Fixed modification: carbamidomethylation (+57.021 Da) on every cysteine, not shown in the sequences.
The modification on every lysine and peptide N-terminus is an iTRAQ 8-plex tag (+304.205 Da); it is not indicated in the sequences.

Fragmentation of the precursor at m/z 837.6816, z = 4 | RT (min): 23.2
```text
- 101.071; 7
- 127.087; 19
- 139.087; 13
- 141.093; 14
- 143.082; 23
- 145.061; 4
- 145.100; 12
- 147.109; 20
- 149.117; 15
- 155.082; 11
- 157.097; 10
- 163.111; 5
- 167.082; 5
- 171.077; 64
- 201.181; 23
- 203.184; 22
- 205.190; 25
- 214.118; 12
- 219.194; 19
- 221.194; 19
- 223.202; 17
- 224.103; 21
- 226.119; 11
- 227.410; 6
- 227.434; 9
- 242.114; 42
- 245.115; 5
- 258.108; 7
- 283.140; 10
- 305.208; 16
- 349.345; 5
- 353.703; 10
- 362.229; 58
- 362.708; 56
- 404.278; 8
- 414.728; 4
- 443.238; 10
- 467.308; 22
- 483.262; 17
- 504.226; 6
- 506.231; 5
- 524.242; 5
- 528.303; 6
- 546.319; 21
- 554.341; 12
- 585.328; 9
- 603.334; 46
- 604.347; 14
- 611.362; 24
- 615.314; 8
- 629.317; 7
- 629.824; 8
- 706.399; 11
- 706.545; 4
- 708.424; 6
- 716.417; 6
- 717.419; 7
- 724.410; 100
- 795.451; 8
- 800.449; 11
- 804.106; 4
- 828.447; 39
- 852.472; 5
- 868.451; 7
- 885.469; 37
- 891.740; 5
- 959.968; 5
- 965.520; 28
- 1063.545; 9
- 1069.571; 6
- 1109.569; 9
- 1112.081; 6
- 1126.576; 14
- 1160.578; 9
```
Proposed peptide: none found
Observed mass: 3346.697 Da

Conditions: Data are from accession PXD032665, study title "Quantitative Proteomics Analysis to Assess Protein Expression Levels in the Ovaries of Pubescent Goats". The sample is from Capra hircus. The sample: strain: Anhui white goat; material: ovary; itraq mix: prepubertal and pubertal ovaries. For digestion, trypsin was used. The mass spectrometer used for acquisition was Q Exactive HF.